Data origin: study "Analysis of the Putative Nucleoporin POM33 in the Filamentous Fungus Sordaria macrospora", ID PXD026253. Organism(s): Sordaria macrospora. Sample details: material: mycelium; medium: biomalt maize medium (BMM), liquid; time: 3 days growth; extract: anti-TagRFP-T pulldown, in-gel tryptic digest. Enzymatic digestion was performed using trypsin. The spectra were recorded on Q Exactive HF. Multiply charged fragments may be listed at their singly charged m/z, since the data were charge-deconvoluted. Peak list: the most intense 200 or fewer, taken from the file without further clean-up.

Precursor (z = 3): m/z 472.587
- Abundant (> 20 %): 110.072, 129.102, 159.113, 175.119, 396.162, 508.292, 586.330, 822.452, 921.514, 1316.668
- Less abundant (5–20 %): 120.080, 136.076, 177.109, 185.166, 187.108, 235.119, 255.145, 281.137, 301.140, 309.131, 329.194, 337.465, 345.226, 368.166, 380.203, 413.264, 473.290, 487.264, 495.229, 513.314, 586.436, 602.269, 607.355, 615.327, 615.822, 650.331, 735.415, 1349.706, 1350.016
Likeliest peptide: VSGGGHVSQVYAVR
Conf.: 0.99
PTMs: none
Chemical formula: C61H98N20O19
Backbone bonds with an ion: 9 of 13
From protein: 40S ribosomal protein S16 (SMACR_04917, A0A8S8ZN42)
Residues: 68-81
Organism: Sordaria macrospora
Neutral mass: 1414.739 Da
Peak assignments: 822.452 is y(7), 1316.668 is y(13), 921.514 is y(8), 175.119 is y(1), 110.072 is H immonium, 508.292 is y(4), 159.113 is a(2), 309.131 is internal GGGH, 615.327 is y(12)^2+, 187.108 is b(2), 345.226 is y(3), 495.229 is b(6), 650.331 is y(13)-NH3^2+, 136.076 is Y immonium, 735.415 is y(6), 607.355 is y(5)